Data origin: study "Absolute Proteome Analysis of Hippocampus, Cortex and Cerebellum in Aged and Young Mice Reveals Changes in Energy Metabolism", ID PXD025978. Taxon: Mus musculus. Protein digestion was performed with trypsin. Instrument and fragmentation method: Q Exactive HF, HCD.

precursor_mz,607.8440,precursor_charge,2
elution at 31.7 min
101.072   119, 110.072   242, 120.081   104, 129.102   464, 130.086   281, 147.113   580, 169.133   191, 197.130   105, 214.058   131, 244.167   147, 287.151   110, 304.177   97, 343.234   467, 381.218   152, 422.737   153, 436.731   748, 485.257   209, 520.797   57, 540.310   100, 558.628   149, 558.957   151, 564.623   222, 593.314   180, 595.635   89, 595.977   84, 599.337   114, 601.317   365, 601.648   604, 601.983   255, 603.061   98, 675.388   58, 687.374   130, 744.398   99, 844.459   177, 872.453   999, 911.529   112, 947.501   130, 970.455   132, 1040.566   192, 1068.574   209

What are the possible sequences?
FRHVFGQPVK
Confidence: near certain
Other possibilities: -

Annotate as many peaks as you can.
147.113 = y1, 343.234 = y3, 675.388 = y6, 304.177 = b2, 540.310 = b4, 687.374 = b5, 744.398 = b6, 872.453 = b7, 436.731 = b7++, 485.257 = b8++, 1068.574 = b9, 129.102 = y1-H2O, 130.086 = y1-NH3, 287.151 = b2-NH3, 844.459 = a7, 599.337 = precursor-NH3++, 169.133 = PV-CO internal, 197.130 = PV internal, 101.072 = imm Q, 110.072 = imm H, 120.081 = imm F

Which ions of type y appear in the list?
y1, y3 and y6.

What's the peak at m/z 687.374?
That's b5 at m/z 687.374, in other words the first 5 residues (FRHVF), charge 1+.

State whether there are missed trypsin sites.
missed=1; after R2.

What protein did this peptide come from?
Coronin-1B (Coro1b, Q9WUM3), residues 12 to 21.